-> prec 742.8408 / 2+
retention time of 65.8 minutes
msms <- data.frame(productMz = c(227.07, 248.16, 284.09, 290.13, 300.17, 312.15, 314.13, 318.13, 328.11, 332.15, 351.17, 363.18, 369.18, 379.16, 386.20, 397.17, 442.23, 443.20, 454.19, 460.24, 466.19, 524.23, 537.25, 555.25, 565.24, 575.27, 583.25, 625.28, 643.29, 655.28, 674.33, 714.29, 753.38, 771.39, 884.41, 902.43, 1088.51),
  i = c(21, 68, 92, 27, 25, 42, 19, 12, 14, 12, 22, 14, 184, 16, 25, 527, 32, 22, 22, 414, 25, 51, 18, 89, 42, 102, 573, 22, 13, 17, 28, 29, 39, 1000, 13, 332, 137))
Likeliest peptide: KTNEVM[+15.9949]NQEM[+15.9949]TK
Certainty: tentative, 60%
Explained peaks:
* 248.16 = y2
* 351.17 = b6-H2O(2+)
* 460.24 = y4-CH4SO
* 524.23 = y4

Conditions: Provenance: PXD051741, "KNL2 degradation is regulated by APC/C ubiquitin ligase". Sampled organism(s): Arabidopsis thaliana. GS-tagged KNL2 was affinity-purified on IgG magnetic beads from PSB-D cell extracts, separated by SDS-PAGE, and the gel lanes were sliced and digested in-gel with trypsin. Peptides were run on a C18 nanoLC coupled to a maXis plus UHR-QTOF with DDA and CID. Conditions of this sample: extract: IgG bead affinity purification, in-gel tryptic digest. Proteins were digested with trypsin. The experiment used maXis as its mass spectrometer.